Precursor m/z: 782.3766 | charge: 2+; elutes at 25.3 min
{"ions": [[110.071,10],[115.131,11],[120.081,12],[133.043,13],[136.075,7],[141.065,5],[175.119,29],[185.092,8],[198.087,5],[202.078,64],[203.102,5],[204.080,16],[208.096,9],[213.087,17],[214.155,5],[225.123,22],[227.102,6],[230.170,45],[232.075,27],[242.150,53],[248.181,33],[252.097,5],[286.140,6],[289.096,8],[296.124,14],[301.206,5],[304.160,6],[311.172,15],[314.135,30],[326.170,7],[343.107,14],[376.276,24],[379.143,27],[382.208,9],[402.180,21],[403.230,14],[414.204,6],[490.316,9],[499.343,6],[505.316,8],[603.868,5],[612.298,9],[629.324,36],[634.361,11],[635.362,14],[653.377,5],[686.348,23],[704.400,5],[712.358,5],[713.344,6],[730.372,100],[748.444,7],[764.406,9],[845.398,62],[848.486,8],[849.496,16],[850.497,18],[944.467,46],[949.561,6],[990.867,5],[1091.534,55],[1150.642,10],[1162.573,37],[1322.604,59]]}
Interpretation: LQC[+57.0215]AFVDTPEVER
How sure: near certain, 99%
Modified residues: carbamidomethylation on C3
Elemental formula: C67H106N18O23S
Calculated mass: 1562.7399 Da
Intensity explained: 61%
Backbone bonds with an ion: 10 of 12
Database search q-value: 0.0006
Observed mass: 1562.739 Da
Order not fixed by the main ion series: L1-Q2, P9-E10
What each peak is: {"imm F": 120.081, "imm C(cam)": 133.043, "y1": 175.119, "int(C[+57.0215]A-CO)": 204.080, "a2": 214.155, "b2-NH3": 225.123, "int(PE)": 227.102, "int(C[+57.0215]A)": 232.075, "b2": 242.150, "int(QC[+57.0215])": 289.096, "int(DTP-H2O)": 296.124, "y2": 304.160, "int(DTP)": 314.135, "int(PEV)": 326.170, "int(C[+57.0215]AF)": 379.143, "b3": 402.180, "y3": 403.230, "y5-NH3": 612.298, "y5": 629.324, "y6-H2O": 712.358, "y6-NH3": 713.344, "y6": 730.372, "y7": 845.398, "y8": 944.467, "y9": 1091.534, "y10": 1162.573, "y11": 1322.604}

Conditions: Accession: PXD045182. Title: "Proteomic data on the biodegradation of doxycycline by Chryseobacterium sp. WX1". Origin (species): Chryseobacterium sp. P567. Sample conditions: strain: WX1; material: cells; time: 24 h; medium: doxycycline degradation medium. Cleaved with trypsin. The fragmentation method was HCD, and the measurements were made on Orbitrap Exploris 480.